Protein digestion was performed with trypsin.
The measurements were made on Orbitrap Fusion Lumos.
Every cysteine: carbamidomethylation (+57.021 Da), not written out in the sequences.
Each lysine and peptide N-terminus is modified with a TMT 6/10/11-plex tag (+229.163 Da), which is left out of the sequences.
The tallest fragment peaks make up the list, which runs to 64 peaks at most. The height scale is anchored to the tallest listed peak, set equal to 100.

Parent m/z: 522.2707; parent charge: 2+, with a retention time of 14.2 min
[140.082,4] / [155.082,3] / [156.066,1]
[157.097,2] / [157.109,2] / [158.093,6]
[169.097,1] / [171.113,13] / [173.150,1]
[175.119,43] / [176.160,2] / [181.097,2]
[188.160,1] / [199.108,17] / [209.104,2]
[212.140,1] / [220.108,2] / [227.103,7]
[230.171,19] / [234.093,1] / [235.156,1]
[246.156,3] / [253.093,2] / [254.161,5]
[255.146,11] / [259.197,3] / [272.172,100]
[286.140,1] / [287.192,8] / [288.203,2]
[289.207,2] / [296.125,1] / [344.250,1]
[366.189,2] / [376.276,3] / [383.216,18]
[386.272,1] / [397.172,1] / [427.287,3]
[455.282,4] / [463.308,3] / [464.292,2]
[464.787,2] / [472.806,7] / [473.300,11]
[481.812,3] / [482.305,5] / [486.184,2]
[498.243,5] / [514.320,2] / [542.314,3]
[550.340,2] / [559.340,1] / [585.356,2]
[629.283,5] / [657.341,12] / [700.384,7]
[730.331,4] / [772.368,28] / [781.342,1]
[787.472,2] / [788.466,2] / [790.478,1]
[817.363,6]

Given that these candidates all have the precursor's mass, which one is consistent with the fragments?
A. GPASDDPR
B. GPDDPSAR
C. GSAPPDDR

The answer is A.

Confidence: very strong, 99%
Assigned peaks: 157.11 is y1-H2O; 158.09 is y1-NH3; 169.10 is internal PA; 175.12 is y1; 230.17 is cleaved tag; 254.16 is y2-H2O; 255.15 is y2-NH3; 259.20 is a1; 272.17 is y2; 287.19 is b1; 427.29 is a3; 455.28 is b3; 486.18 is internal PASDD; 514.32 is a4; 542.31 is b4; 657.34 is b5; 772.37 is b6